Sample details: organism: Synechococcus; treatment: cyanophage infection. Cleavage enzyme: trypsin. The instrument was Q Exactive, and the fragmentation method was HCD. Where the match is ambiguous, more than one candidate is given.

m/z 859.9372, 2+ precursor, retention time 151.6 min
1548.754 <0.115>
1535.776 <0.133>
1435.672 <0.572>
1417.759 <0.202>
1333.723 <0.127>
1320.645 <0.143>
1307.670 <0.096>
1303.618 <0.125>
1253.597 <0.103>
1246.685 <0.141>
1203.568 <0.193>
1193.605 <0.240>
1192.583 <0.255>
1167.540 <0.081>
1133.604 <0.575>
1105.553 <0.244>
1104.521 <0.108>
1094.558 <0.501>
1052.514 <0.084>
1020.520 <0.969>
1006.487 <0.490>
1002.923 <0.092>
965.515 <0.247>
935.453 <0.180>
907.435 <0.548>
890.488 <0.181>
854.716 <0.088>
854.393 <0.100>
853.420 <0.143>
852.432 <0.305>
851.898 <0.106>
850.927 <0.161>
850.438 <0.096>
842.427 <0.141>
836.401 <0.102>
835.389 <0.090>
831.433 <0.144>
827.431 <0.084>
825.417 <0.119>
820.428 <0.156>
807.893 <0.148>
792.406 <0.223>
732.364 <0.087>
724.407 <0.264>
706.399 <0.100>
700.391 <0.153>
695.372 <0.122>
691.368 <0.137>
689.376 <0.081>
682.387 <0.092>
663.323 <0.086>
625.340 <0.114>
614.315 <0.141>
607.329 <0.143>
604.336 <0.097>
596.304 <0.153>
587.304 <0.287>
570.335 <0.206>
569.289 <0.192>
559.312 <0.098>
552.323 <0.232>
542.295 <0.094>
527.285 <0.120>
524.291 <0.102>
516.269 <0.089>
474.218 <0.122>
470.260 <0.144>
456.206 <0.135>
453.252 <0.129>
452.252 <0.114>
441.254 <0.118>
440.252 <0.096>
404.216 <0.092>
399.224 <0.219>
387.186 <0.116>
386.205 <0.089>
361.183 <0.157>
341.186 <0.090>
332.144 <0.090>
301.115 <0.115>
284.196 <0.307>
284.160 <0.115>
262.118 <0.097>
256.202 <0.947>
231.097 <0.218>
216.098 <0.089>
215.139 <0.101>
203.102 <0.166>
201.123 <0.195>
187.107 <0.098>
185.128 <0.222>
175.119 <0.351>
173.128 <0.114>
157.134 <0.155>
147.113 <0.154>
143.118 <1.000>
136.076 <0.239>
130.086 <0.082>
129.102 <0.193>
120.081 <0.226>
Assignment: (+57.02)-ILDQSVADMQSDLVK [80%]
Measured neutral mass: 1717.860 Da
Matched peaks:
129.102	y1-18
130.086	y1-17
143.118	a1
147.113	y1
256.202	a2
284.196	b2
386.205	internal-QSVA
399.224	b3
527.285	b4
596.304	b5-18
614.315	b5
689.376	y6
695.372	b6-18
820.428	y7
850.927	parent-18^2+
935.453	y8
1006.487	y9
1105.553	y10
1192.583	y11
1303.618	y12-17
1320.645	y12
1435.672	y13
1548.754	y14